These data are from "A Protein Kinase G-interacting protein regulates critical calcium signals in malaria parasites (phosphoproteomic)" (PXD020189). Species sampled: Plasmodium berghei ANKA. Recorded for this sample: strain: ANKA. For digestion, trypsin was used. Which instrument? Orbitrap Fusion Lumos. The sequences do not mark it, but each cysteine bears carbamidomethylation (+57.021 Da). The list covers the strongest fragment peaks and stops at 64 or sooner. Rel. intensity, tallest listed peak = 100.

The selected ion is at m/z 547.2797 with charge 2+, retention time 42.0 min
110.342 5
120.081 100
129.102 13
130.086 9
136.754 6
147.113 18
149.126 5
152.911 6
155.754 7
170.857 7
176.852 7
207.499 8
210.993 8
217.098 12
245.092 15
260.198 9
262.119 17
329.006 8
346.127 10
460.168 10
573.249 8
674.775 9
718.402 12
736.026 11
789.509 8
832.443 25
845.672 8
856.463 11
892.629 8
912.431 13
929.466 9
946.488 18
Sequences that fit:
- FNNSEELIK - 99%
Modifications: none | Molecular formula: C48H76N12O17 | Mass error: -0.3 ppm | Bonds covered: 5 of 8 | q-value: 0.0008 | Protein match: Karyopherin beta, putative (PBANKA_1238800, A0A509ANR0) | Observed mass: 1092.545 Da | Stretches of unproven order: S4-L7
Matched peaks:
120.08,imm F
129.10,y1-H2O
130.09,y1-NH3
147.11,y1
245.09,b2-NH3
260.20,y2
262.12,b2
346.13,int SEE
460.17,int NSEE
718.40,y6
832.44,y7
929.47,y8-NH3
946.49,y8